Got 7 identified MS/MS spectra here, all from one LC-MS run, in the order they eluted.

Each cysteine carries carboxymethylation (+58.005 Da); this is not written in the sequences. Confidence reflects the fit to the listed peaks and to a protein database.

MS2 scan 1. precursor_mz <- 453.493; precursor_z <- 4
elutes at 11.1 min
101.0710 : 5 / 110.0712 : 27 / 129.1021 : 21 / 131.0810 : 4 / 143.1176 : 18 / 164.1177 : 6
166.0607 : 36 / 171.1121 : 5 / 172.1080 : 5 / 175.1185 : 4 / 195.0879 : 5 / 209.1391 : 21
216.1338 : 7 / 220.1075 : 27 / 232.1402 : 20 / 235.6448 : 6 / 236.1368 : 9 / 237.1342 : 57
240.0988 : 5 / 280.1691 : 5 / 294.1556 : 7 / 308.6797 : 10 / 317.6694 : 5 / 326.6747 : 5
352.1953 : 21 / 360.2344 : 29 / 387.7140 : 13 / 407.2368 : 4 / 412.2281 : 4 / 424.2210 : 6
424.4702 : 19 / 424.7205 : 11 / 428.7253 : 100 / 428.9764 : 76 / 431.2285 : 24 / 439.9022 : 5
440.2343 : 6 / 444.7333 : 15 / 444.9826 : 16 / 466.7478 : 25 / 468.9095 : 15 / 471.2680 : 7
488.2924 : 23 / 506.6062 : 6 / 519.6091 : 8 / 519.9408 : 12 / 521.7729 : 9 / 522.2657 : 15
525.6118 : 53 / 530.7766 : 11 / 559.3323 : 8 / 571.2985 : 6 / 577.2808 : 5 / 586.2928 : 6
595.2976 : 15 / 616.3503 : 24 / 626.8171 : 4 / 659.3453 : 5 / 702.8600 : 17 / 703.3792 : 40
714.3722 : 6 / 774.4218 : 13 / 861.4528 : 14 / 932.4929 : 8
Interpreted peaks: 101.0710 -> Imm-Q, 110.0712 -> Imm-H, 143.1176 -> internal GL-28, 171.1121 -> internal GL, 172.1080 -> y3-17^2, 175.1185 -> y1, 195.0879 -> internal HG, 209.1391 -> a2, 216.1338 -> internal SK, 232.1402 -> y2, 236.1368 -> y4-17^2, 237.1342 -> b2, 280.1691 -> y5^2, 294.1556 -> b3, 308.6797 -> y6^2, 352.1953 -> y7^2, 360.2344 -> y3, 387.7140 -> y8^2, 407.2368 -> b4, 428.7253 -> y17^4, 428.9764 -> y17^4+i, 431.2285 -> y9^2, 439.9022 -> y13^3, 440.2343 -> b8^2, 466.7478 -> y10^2, 468.9095 -> y14^3, 471.2680 -> y4-17, 488.2924 -> y4, 506.6062 -> y15^3, 521.7729 -> y11-18^2, 522.2657 -> y11-17^2, 525.6118 -> y16^3, 530.7766 -> y11^2, 559.3323 -> y5, 571.2985 -> y17^3, 586.2928 -> y12-18^2, 595.2976 -> y12^2, 616.3503 -> y6, 626.8171 -> b13^2, 659.3453 -> y13^2, 702.8600 -> y14^2, 703.3792 -> y7, 774.4218 -> y8, 861.4528 -> y9, 932.4929 -> y10
Rank 1: VHGLSKEQASASGAQKGR
Probability: 99%
Close rivals: none close
Modified residues: none; Calculated monoisotopic mass: 1809.9446 Da; Bond coverage: 17 of 17; Protein: Semenogelin-2 (SEMG2, Q02383); Cleavage: one end was not made by the enzyme

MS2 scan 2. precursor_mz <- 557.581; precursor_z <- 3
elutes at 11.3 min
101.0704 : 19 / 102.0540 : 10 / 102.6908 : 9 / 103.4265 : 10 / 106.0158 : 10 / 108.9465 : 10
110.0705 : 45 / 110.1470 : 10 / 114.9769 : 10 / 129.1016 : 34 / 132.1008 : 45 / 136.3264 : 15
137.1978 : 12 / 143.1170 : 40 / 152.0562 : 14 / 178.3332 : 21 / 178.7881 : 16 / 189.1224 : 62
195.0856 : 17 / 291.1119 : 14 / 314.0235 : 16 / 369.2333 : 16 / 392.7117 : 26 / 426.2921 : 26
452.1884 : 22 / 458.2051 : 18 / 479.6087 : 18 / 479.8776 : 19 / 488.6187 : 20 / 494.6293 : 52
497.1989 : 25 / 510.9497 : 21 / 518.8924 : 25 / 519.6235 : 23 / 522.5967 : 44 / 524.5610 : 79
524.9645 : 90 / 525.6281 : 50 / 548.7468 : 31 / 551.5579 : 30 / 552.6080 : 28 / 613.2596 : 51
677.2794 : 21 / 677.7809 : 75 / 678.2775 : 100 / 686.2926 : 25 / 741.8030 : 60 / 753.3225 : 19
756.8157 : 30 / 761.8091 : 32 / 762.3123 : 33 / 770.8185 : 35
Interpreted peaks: 101.0704 -> Imm-Q, 102.0540 -> Imm-E, 110.0705 -> Imm-H, 132.1008 -> y1, 189.1224 -> y2, 195.0856 -> b2, 452.1884 -> b4, 548.7468 -> b10^2, 613.2596 -> b11^2, 677.7809 -> b12^2, 678.2775 -> b12^2+i, 686.2926 -> y6-17, 741.8030 -> b13^2, 761.8091 -> b14-17^2, 762.3123 -> b14-17^2+i
Rank 1: HGQEQGHHGQEEQGL
Probability: 99%
Close rivals: none close
Modified residues: none; Calculated monoisotopic mass: 1669.7193 Da; Bond coverage: 7 of 14; Protein: Protamine-2 (PRM2, P04554)

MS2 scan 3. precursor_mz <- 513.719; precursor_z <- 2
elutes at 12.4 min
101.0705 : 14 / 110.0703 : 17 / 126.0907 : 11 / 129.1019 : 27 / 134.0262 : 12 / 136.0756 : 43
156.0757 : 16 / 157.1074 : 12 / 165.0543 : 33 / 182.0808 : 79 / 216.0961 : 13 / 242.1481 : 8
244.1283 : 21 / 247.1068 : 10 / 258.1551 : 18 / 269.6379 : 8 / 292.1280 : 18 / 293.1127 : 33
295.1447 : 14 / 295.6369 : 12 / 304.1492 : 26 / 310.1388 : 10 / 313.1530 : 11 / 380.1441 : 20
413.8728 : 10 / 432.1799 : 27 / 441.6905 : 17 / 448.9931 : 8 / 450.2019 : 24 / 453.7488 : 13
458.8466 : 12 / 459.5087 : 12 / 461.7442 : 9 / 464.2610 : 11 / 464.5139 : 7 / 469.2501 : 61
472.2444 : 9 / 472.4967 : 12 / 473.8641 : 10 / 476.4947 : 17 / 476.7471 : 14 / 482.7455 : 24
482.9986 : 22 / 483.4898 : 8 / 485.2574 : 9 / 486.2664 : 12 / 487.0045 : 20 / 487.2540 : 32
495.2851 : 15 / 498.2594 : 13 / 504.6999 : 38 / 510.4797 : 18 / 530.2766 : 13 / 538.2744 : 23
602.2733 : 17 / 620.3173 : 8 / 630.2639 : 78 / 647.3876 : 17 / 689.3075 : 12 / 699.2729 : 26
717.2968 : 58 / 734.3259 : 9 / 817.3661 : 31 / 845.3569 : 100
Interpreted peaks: 101.0705 -> Imm-Q, 136.0756 -> Imm-Y, 182.0808 -> y1, 258.1551 -> b2, 292.1280 -> y2-18, 293.1127 -> y2-17, 310.1388 -> y2, 380.1441 -> y3-17, 469.2501 -> b4, 602.2733 -> a5, 630.2639 -> b5, 717.2968 -> b6, 845.3569 -> b7
Rank 1: RTPNCSQY
Probability: 99%
Close rivals: none close
Modified residues: only the fixed ones; Calculated monoisotopic mass: 1025.4236 Da; Bond coverage: 5 of 7; Protein: Serine protease inhibitor Kazal-type 2 (SPINK2, P20155)

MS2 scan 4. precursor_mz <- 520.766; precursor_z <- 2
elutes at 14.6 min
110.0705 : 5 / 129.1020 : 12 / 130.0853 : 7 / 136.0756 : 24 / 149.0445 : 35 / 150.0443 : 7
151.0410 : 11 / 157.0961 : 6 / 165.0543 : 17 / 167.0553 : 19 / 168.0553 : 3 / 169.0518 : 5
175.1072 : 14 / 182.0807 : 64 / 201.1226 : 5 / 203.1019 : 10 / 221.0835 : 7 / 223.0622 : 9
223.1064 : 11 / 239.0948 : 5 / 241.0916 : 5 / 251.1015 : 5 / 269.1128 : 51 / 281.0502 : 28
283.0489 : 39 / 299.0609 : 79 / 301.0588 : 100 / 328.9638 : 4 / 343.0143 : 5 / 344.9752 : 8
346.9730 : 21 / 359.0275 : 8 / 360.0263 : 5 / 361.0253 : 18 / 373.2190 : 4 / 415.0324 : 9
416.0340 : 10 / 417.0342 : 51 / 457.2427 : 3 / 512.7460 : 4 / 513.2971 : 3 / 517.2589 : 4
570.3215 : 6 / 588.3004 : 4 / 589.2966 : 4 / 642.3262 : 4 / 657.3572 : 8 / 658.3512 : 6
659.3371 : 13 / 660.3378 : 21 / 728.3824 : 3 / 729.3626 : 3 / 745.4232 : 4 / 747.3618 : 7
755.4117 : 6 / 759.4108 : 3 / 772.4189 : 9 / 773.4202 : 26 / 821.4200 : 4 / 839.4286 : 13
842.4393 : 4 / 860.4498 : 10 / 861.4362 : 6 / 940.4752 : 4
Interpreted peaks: 136.0756 -> Imm-Y, 175.1072 -> a2, 182.0807 -> y1, 203.1019 -> b2, 251.1015 -> y2-18, 269.1128 -> y2, 517.2589 -> b5, 588.3004 -> b6, 659.3371 -> b7, 772.4189 -> b8
Rank 1: TTGKEAALSY
Probability: 99%
Close rivals: none close
Modified residues: none; Calculated monoisotopic mass: 1039.5186 Da; Bond coverage: 6 of 9; Protein: Phospholipase A2, membrane associated (PLA2G2A, P14555)

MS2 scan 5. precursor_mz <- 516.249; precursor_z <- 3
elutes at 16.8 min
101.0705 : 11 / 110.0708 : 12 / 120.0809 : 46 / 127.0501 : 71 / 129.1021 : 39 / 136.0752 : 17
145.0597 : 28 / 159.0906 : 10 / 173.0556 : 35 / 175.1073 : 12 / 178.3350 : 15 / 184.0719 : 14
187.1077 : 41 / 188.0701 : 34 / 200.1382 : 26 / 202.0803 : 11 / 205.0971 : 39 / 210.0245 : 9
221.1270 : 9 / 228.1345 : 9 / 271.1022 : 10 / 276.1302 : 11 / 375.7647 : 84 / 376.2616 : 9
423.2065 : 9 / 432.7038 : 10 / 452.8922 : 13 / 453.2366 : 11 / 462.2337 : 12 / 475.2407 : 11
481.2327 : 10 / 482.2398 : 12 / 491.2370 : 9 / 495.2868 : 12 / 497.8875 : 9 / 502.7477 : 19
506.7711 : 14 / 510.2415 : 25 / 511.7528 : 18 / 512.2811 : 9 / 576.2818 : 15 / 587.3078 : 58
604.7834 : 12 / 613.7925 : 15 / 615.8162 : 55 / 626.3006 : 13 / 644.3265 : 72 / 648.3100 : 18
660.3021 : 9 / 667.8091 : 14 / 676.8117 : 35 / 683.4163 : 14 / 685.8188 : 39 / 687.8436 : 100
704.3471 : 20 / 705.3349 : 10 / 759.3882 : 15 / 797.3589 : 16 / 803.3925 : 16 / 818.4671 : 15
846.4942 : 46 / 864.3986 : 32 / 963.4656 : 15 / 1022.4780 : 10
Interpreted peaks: 145.0597 -> a2, 159.0906 -> Imm-W, 173.0556 -> b2, 184.0719 -> internal SGG-18, 202.0803 -> internal SGG, 205.0971 -> y1, 276.1302 -> y2, 432.7038 -> y7^2, 482.2398 -> y8^2, 510.2415 -> prec-18^3, 587.3078 -> y10^2, 615.8162 -> y11^2, 644.3265 -> y12^2, 687.8436 -> y13^2, 864.3986 -> y7, 963.4656 -> y8
Rank 1: GDSGGPLVCKKNGAW
Probability: 99%
Close rivals: none close
Modified residues: only the fixed ones; Calculated monoisotopic mass: 1545.7246 Da; Bond coverage: 8 of 14; Protein: Chymotrypsinogen A (P00766); Cleavage: one end was not made by the enzyme

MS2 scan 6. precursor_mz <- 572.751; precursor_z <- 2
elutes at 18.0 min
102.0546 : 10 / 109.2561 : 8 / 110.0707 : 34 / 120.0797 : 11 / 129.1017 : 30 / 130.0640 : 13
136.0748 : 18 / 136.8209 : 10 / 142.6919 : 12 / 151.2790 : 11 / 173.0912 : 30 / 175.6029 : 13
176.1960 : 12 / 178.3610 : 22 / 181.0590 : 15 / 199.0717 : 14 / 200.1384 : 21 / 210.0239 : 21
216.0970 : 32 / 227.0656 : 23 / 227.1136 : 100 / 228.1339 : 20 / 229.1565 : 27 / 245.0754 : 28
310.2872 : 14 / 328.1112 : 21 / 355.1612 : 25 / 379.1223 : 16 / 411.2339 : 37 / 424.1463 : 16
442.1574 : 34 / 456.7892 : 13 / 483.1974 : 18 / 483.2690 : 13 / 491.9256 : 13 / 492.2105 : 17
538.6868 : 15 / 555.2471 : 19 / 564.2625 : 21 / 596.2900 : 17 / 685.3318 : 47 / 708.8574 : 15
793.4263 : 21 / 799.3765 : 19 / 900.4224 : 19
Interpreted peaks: 102.0546 -> a1, 110.0707 -> Imm-H, 200.1384 -> internal NL-28, 216.0970 -> internal TN, 227.0656 -> b2-18, 227.1136 -> y2, 228.1339 -> internal NL, 245.0754 -> b2, 328.1112 -> b3-18, 411.2339 -> y4, 442.1574 -> b4-18, 483.1974 -> internal CAIH, 685.3318 -> y6, 799.3765 -> y7, 900.4224 -> y8
Rank 1: EDTNLCAIHA
Probability: 99%
Close rivals: none close
Modified residues: only the fixed ones; Calculated monoisotopic mass: 1143.4866 Da; Bond coverage: 5 of 9; Cleavage: one end was not made by the enzyme

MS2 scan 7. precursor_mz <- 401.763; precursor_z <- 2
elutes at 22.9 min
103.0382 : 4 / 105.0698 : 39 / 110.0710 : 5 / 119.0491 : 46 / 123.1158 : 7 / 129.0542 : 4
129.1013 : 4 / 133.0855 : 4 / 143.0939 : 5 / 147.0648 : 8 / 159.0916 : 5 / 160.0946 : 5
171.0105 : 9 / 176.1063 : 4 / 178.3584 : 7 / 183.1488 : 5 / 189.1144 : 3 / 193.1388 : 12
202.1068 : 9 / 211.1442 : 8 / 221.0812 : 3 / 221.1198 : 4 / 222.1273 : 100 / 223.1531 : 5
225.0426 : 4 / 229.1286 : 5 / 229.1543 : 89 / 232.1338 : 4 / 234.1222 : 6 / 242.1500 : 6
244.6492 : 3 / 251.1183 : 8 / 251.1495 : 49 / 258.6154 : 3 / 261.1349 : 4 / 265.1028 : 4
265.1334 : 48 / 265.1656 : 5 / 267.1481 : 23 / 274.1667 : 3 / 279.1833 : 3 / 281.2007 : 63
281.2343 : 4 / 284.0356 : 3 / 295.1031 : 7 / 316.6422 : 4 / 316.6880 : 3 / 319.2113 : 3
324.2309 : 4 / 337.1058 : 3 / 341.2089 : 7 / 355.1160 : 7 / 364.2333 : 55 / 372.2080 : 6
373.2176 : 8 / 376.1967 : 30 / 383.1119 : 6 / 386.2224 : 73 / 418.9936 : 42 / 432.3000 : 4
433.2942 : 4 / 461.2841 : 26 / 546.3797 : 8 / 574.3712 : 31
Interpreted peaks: 110.0710 -> Imm-H, 211.1442 -> y2-18, 223.1531 -> a2, 229.1543 -> y2, 251.1495 -> b2, 364.2333 -> b3, 433.2942 -> a4, 461.2841 -> b4, 574.3712 -> b5
Rank 1: LHLPLPL
Probability: 90%
Close rivals: none close
Modified residues: none; Calculated monoisotopic mass: 801.5113 Da; Bond coverage: 4 of 6; Cleavage: one end was not made by the enzyme

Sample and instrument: organism=Homo sapiens. Recorded for this sample: material: sperm; extract: acid-extracted protamines, gel bands of protamine 1 and 2. Cleaved with chymotrypsin. Instrument used: Orbitrap Fusion Lumos.